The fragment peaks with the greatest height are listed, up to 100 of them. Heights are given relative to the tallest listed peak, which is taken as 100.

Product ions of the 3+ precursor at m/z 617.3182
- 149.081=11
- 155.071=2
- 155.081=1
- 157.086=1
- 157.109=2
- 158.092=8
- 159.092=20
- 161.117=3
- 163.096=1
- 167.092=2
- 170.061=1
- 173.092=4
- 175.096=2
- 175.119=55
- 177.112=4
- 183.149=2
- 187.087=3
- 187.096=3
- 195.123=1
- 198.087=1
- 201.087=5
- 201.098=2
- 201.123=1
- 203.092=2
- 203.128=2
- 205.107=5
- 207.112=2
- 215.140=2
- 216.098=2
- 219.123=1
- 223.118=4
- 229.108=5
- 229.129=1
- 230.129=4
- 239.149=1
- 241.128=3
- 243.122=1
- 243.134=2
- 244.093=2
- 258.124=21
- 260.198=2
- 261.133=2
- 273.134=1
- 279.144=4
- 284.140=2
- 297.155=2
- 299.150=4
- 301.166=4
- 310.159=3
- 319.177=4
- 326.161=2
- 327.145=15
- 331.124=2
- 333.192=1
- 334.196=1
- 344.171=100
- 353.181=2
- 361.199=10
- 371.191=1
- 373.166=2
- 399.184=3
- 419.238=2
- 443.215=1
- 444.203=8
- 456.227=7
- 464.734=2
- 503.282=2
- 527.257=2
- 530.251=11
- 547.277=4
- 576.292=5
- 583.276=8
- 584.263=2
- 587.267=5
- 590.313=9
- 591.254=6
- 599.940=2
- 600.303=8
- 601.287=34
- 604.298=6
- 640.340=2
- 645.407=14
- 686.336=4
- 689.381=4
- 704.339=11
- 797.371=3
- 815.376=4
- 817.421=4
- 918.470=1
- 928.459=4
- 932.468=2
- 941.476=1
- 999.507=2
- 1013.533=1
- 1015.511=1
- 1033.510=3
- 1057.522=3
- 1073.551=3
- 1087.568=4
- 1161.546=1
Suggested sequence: ARM[+15.9949]TDIITNEVSGADLK (confidence 0.90)
Modified residues: oxidation on M3
Calculated mass: 1848.9251 Da
Share of listed intensity explained: 9%
Cleavages seen: 8 of 16
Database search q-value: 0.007
Source protein: Small ribosomal subunit protein eS1 (RpS3A, P55830)
Protein positions: 169-185
Organism: Drosophila melanogaster
Observed mass: 1848.933 Da
Fragment assignments:
b6: 704.339
y6: 590.313
b5: 591.254
b7: 817.421
y7: 689.381
y10: 1033.510
y2: 260.198
b5-CH4SO: 527.257
y9: 932.468
y5: 503.282
b6-CH4SO: 640.340
b8: 918.470
b10: 1161.546
y10-H2O: 1015.511

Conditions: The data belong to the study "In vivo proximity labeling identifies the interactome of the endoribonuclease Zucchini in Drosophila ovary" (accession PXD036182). The sample was sourced from Drosophila melanogaster. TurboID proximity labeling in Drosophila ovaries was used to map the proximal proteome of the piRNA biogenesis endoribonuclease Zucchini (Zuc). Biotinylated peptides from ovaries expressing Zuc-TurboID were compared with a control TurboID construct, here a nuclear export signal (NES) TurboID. Enzyme used for proteolysis: trypsin. Instrument used: Orbitrap Eclipse. Fragmentation used: HCD.